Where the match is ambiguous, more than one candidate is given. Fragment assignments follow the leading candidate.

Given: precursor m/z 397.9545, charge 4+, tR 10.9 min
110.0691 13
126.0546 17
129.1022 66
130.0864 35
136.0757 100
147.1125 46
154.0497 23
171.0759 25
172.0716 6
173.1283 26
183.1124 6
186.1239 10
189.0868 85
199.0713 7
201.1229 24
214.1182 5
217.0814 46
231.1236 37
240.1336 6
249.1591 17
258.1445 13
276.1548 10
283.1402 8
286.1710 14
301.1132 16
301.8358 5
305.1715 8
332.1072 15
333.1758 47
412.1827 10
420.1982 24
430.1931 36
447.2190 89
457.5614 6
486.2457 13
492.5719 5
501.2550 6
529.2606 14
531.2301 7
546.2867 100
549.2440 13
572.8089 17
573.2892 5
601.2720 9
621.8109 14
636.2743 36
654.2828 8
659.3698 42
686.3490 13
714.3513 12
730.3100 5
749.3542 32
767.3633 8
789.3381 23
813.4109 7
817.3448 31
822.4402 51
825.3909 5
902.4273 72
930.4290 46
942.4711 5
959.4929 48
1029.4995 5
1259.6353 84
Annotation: y1 +K 147.1125, y2 +E 276.1548, y3 +G 333.1758, y4 +N 447.2190, y5 +V 546.2867, y6 +I 659.3698, y7 +Y 822.4402, y8 +H 959.4929, y10++ +GK 572.8089, y11 +D 1259.6353, y13+++ +SE 492.5719, b2 +LS 201.1229, b7 767.3633, b8 +Y 930.4290, y1-H2O 129.1022, y1-NH3 130.0864, y2-H2O 258.1445, y4-NH3 430.1931, y5-NH3 529.2606, y8-NH3 942.4711, y11-NH3++ 621.8109, b2-H2O 183.1124, b7-H2O 749.3542, a2 173.1283, internal NG 172.0716, internal GK 186.1239, internal SE-CO 189.0868, internal SE-H2O 199.0713, internal VN 214.1182, internal SE 217.0814, internal NGE 301.1132, internal SED 332.1072, internal GKHY 486.2457, immonium H 110.0691, immonium Y 136.0757
Peptide call: LSEDGKHYIVNGEK
Assignment confidence: confident, 99%
Modifications: none
Calculated monoisotopic mass: 1587.7893 Da
Error: -0.2 ppm
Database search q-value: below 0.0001
Protein: Cytochrome b5 heme-binding domain-containing protein (SMACR_08743, A0A8S9A0V0)
Species: Sordaria macrospora
Residues the ladder does not order: G5-K6

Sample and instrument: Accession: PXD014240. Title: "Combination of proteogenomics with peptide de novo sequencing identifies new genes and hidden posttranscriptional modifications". The material is from Sordaria macrospora. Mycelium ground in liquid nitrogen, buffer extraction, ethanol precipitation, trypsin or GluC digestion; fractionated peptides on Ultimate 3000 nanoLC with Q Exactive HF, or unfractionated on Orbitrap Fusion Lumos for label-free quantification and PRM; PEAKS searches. Sample conditions: strain: R19027 (wild type); genotype: wild type; genome: PRJNA391581; material: mycelium; time: 7 days; medium: BMM liquid medium; method: trypsin digestion, pH 8. Digestion protease: trypsin.